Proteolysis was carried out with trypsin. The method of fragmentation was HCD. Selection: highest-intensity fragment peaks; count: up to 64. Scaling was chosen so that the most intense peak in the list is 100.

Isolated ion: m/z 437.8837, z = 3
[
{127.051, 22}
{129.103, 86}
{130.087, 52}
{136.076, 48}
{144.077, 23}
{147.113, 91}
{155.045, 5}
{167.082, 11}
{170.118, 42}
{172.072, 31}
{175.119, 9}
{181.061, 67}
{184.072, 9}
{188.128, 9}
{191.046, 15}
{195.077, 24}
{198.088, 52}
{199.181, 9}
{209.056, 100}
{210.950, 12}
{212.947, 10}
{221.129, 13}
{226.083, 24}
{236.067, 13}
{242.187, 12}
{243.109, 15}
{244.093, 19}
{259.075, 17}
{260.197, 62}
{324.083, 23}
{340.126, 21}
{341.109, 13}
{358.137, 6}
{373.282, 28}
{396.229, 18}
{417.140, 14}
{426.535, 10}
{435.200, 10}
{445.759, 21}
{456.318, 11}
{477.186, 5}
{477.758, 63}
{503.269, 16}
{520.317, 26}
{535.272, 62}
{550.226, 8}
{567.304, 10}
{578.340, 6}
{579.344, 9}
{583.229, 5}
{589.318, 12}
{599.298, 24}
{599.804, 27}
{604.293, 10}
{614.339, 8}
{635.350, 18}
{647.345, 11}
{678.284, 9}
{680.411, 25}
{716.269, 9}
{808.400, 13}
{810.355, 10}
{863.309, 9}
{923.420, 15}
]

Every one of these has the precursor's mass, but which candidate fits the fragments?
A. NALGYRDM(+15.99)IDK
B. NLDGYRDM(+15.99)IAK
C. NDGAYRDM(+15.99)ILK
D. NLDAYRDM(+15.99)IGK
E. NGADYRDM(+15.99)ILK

Result: E, NGADYRDM(+15.99)ILK.

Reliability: 99%
Peak assignments: 129.103 is y1-H2O, 130.087 is y1-NH3, 136.076 is imm. Y, 144.077 is a2, 147.113 is y1, 155.045 is b2-NH3, 172.072 is b2, 226.083 is b3-NH3, 242.187 is y2-H2O, 243.109 is b3, 244.093 is int(GAD), 260.197 is y2, 340.126 is b4-H2O, 341.109 is b4-NH3, 358.137 is b4, 373.282 is y3, 396.229 is y6++, 435.200 is int(DYR), 445.759 is y7-CH4SO++, 456.318 is y4-CH4SO, 477.758 is y7++, 503.269 is y8-CH4SO++, 520.317 is y4, 535.272 is y8++, 550.226 is int(DYRD), 567.304 is y10-CH4SO++, 599.298 is y10++, 599.804 is y10++ isotope, 635.350 is y5